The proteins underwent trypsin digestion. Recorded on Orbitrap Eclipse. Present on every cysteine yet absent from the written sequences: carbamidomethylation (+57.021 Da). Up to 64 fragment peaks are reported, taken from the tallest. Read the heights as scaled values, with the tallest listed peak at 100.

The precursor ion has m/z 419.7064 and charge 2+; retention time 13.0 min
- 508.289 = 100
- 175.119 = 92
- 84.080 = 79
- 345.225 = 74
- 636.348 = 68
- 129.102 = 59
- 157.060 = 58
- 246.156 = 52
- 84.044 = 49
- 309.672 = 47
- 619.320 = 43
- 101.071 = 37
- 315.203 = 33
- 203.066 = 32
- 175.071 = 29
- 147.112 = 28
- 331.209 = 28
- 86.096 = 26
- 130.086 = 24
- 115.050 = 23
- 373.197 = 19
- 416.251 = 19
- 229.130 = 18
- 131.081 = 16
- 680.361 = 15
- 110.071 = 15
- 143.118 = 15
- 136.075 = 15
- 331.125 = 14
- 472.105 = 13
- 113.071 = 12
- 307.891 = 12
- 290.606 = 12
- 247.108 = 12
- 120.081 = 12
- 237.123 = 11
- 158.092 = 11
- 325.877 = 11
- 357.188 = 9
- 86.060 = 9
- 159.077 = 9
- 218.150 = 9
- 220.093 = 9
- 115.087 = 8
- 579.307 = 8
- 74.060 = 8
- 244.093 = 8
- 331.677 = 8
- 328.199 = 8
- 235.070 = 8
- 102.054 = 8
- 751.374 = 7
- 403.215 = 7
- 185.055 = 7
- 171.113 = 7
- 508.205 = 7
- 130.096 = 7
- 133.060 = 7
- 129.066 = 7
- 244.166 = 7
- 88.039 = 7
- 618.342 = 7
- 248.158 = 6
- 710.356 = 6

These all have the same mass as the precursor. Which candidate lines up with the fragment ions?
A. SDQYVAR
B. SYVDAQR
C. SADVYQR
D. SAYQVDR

Which one? A, SDQYVAR. b and y ions matched: 8 for A, 2 for B, 3 for C and 3 for D.

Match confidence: confident, 99%
Peak assignments: 84.044 imm Q-NH3; 88.039 imm D; 101.071 imm Q; 136.075 imm Y; 158.092 y1-NH3; 175.071 a2; 175.119 y1; 185.055 b2-H2O; 203.066 b2; 229.130 y2-NH3; 246.156 y2; 328.199 y3-NH3; 331.125 b3; 345.225 y3; 508.289 y4; 619.320 y5-NH3; 636.348 y5; 751.374 y6